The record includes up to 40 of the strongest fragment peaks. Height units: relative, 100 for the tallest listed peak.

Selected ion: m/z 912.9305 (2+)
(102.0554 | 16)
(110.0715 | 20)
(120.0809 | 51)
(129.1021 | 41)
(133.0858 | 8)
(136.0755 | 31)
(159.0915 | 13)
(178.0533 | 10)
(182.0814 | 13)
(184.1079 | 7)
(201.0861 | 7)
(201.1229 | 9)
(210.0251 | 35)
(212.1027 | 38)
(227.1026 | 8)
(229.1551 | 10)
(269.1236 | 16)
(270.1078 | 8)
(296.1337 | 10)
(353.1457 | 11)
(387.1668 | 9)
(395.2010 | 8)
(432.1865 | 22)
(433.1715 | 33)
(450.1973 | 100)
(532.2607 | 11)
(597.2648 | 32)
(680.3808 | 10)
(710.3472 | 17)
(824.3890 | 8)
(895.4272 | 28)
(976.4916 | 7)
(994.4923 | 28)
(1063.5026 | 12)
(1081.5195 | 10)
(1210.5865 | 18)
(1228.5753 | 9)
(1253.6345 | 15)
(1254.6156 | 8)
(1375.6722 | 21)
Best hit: TGHVSDINAVSFFPNGY - almost certain
Mods: none
Monoisotopic mass: 1823.8479 Da
Mass error: -0.8 ppm
Bonds covered: 11 of 16
From protein: Guanine nucleotide-binding protein subunit beta-4 (GNB4, Q9HAV0)
Location: 223-239
Measured neutral mass: 1823.846 Da
Order not shown by the fragments: T1-H3, S5-D6, N15-G16
Labelled peaks: {"y4": 450.1973, "immonium F": 120.0809, "internal-PN": 212.1027, "y4-NH3": 433.1715, "b6": 597.2648, "immonium Y": 136.0755, "b10": 994.4923, "b9": 895.4272, "y4-H2O": 432.1865, "b13": 1375.6722, "immonium H": 110.0715, "b12-H2O": 1210.5865, "b7": 710.3472, "internal-PNG": 269.1236, "y1": 182.0814, "b11-H2O": 1063.5026, "y3": 353.1457, "b11-H2O(2+)": 532.2607, "b3": 296.1337, "b11": 1081.5195, "b8": 824.3890, "b4": 395.2010, "b10-H2O": 976.4916, "internal-PN-CO": 184.1079}

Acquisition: The specimen is from Homo sapiens. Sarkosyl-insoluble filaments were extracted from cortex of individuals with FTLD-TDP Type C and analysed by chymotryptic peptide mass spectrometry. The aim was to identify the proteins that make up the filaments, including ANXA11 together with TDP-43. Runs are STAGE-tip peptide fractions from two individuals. Recorded for this sample: material: prefrontal cortex, sarkosyl-insoluble filament extract; clinical group: FTLD-TDP type C; extract: sarkosyl-insoluble, chymotrypsin digest; fraction: 1. Digestion protease: chymotrypsin. Fragmentation was carried out by HCD, with Q Exactive Plus as the instrument.